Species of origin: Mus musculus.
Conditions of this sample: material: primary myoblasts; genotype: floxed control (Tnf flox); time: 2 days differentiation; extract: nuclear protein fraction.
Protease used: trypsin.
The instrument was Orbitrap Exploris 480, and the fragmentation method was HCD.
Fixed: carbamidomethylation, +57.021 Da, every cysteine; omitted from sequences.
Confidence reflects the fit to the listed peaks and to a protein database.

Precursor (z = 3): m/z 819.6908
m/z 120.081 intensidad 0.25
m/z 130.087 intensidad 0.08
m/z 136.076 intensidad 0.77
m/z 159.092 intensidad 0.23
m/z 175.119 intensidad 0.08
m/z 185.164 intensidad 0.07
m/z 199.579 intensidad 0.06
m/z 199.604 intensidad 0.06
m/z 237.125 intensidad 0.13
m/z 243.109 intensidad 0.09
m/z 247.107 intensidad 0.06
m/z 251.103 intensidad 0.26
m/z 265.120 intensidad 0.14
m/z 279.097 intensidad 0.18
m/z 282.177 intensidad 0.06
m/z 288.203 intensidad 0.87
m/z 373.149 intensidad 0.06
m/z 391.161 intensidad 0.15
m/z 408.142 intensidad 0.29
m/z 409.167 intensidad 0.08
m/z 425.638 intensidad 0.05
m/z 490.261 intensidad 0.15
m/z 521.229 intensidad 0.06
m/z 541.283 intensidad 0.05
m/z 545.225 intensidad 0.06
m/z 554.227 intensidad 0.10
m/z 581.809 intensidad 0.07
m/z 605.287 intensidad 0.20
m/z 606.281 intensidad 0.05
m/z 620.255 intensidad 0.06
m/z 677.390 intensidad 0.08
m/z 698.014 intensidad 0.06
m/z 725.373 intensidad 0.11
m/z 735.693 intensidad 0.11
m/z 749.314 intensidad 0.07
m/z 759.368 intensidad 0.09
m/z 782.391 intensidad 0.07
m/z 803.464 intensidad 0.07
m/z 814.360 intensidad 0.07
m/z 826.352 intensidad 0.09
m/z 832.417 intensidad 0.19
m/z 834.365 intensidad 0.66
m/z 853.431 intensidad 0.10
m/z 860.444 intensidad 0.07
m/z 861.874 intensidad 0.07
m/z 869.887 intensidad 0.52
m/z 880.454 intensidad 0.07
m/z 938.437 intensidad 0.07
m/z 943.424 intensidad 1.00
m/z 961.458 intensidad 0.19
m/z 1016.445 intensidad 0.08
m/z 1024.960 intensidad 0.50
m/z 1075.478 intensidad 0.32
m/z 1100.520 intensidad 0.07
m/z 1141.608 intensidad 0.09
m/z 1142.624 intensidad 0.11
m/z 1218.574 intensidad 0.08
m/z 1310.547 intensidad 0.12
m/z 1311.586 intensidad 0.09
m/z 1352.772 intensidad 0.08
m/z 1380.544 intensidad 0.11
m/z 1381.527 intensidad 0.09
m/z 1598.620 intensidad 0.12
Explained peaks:
mz,ion
175.119,y1+
288.203,y2+
490.261,y4+
605.287,y5+
832.417,y7+
961.458,y8+
1218.574,y10+
834.365,y14++
869.887,y15++
943.424,y16++
1024.960,y17++
1075.478,y18++
409.167,b4+
1310.547,b12+
237.125,y4-NH3++
1016.445,y17-NH3++
391.161,b4-H2O+
554.227,b5-H2O+
247.107,YT-H2O internal
251.103,SY internal
265.120,YT internal
120.081,imm. F
136.076,imm. Y
159.092,imm. W
Top hit: GSYTYFAPSNEAWENLDSDIR + a sodium ion in place of a proton (+21.982 Da) (site open) (confidence 0.90)
From protein: Periostin (Postn, Q62009)
Position in protein: 132-152
Protein's organism: Mus musculus
Neutral mass: 2456.051 Da